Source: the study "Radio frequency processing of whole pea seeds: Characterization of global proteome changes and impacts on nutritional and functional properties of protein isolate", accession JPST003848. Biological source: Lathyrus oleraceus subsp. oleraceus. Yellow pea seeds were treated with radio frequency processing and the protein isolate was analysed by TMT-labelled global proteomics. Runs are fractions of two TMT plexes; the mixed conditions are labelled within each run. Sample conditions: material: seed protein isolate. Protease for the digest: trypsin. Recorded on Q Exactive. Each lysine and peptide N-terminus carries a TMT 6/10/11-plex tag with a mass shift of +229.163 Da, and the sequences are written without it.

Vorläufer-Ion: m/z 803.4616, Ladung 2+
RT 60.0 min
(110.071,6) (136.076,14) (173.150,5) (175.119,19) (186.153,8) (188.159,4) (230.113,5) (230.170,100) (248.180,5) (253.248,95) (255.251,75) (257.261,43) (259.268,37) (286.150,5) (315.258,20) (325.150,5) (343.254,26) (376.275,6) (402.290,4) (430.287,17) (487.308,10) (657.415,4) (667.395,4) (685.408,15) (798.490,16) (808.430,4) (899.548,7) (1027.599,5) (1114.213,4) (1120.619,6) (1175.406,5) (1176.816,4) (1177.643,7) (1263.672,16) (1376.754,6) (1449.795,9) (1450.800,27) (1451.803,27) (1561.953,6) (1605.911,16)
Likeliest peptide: LSGPTLTQYLQR
ID confidence: 99%
Modifications: only the fixed ones | Molecular formula: C69[13C]4H121N18[15N]O21 | Precursor error: -0.2 ppm | Intensity explained: 43% | Bond coverage: 8 of 11 | Observed mass: 1604.909 Da
Marked peaks:
(110.071,6) [unassigned] (136.076,14) [imm(Y)] (173.150,5) [unassigned] (175.119,19) [y1] (186.153,8) [unassigned] (188.159,4) [unassigned] (230.113,5) [unassigned] (230.170,100) [cleaved tag] (248.180,5) [unassigned] (253.248,95) [unassigned] (255.251,75) [unassigned] (257.261,43) [unassigned] (259.268,37) [unassigned] (286.150,5) [y2-NH3] (315.258,20) [a1] (325.150,5) [unassigned] (343.254,26) [b1] (376.275,6) [unassigned] (402.290,4) [a2] (430.287,17) [b2] (487.308,10) [b3] (657.415,4) [a5] (667.395,4) [b5-H2O] (685.408,15) [b5] (798.490,16) [b6] (808.430,4) [y6] (899.548,7) [b7] (1027.599,5) [b8] (1114.213,4) [unassigned] (1120.619,6) [unassigned] (1175.406,5) [unassigned] (1176.816,4) [unassigned] (1177.643,7) [unassigned] (1263.672,16) [y11] (1376.754,6) [unassigned] (1449.795,9) [unassigned] (1450.800,27) [unassigned] (1451.803,27) [unassigned] (1561.953,6) [unassigned] (1605.911,16) [precursor]